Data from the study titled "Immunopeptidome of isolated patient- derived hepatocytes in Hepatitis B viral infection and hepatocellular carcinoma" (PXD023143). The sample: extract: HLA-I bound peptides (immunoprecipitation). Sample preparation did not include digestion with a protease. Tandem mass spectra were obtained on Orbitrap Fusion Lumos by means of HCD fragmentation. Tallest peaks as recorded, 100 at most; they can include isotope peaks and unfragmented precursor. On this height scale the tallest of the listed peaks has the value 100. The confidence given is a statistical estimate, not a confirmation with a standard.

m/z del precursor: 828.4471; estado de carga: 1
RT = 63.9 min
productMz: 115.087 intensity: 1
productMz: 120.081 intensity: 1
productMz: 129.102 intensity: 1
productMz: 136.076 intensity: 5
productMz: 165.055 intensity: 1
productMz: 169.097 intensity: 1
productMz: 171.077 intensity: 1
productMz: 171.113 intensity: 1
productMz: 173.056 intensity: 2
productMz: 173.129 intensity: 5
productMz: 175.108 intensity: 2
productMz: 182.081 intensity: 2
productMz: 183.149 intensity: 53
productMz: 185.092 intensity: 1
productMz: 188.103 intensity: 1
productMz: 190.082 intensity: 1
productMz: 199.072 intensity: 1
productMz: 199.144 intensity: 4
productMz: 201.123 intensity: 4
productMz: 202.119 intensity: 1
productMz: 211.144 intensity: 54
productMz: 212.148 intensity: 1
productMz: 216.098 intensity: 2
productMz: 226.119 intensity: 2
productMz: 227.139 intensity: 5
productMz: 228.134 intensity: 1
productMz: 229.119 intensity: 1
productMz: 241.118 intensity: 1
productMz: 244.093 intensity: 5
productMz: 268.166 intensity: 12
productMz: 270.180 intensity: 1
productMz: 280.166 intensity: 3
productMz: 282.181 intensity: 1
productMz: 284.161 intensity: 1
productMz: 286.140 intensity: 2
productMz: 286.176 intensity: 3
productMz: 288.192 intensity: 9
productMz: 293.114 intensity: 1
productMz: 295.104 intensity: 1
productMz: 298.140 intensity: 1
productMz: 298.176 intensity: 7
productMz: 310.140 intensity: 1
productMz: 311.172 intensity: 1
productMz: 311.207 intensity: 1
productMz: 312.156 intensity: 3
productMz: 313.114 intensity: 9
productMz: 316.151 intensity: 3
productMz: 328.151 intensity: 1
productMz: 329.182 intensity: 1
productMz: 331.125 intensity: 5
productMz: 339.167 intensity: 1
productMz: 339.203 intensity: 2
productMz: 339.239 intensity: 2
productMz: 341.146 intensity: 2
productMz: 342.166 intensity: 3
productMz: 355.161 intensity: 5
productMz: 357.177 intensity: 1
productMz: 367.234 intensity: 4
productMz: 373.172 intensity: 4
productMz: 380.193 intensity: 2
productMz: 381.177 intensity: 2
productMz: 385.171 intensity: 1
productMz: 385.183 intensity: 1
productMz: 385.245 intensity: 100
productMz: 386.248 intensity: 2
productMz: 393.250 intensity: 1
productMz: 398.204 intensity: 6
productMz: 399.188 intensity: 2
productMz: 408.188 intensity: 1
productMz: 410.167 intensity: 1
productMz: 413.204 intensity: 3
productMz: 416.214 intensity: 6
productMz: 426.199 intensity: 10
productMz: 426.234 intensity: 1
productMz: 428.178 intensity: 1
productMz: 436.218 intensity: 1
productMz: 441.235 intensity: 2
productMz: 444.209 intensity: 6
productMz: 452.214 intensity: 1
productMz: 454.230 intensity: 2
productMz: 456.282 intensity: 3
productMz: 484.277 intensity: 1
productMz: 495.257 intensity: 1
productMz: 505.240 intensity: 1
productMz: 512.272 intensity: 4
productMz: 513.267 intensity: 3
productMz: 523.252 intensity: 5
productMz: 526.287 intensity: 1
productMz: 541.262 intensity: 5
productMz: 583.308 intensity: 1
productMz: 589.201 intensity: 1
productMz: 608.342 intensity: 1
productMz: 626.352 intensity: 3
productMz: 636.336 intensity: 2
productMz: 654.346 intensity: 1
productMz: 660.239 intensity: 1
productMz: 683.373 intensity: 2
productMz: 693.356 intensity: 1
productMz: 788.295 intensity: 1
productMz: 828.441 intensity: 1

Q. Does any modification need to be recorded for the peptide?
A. No modification to report.

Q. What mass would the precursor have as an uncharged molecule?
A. Take the m/z, subtract 1.00728, multiply what remains by 1, and you get 827.440 Da.

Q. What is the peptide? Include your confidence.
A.
1) SLDGAPIGV (0.99)

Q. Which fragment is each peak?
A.
| m/z | ion |
|---|---|
| 385.245 | y4 |
| 268.166 | int(PIG) |
| 426.199 | b5-H2O |
| 288.192 | y3 |
| 416.214 | a5 |
| 444.209 | b5 |
| 244.093 | int(DGA) |
| 541.262 | b6 |
| 355.161 | b4-H2O |
| 523.252 | b6-H2O |
| 173.129 | a2 |
| 201.123 | b2 |
| 367.234 | y4-H2O |
| 373.172 | b4 |
| 456.282 | y5 |
| 513.267 | a6 |
| 626.352 | a7 |
| 316.151 | b3 |
| 341.146 | int(DGAP) |
| 226.119 | int(GAP) |
| 386.248 | y4 13C |
| 175.108 | y2 |
| 339.203 | int(GAPI) |
| 286.140 | int(LDG) |
| 636.336 | b7-H2O |
| 654.346 | b7 |
| 357.177 | int(LDGA) |
| 282.181 | int(API) |
| 828.441 | precursor |
| 693.356 | b8-H2O |
| 270.180 | y3-H2O |

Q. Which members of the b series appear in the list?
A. b2, b3, b4, b5, b6 and b7.

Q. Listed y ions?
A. y2, y3, y4 and y5.